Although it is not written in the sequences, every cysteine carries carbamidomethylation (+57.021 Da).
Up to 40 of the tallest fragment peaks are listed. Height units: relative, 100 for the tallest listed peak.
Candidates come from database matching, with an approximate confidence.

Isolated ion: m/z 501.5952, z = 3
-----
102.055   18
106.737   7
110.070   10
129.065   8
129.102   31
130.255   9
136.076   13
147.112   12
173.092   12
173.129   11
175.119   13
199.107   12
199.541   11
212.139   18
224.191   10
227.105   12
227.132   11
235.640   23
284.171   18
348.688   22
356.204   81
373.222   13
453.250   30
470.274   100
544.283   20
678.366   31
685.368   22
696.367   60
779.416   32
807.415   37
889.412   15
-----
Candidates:
* RAQPPQEPEPPTR	99%
Modifications: none; Calculated mass: 1501.7637 Da; Error: +0.0 ppm; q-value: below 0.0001; Measured neutral mass: 1501.764 Da
Peaks accounted for: y_4 (470.274), b_3 (356.204), y_6 (696.367), b_7 (807.415), a_7 (779.416), b_6 (678.366), y_4++ (235.640), y_6++ (348.688), immonium E (102.055), y_1 (175.119), y_3 (373.222), internal EP (227.105), internal PT (199.107), b_4++ (227.132)

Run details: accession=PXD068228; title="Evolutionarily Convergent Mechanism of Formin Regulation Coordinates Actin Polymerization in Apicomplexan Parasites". Sample organism: Toxoplasma gondii ME49. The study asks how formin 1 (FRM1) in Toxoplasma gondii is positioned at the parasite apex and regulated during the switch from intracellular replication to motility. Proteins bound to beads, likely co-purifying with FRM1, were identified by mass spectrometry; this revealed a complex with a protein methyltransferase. For digestion, trypsin was used. The peptides were measured on Orbitrap Eclipse.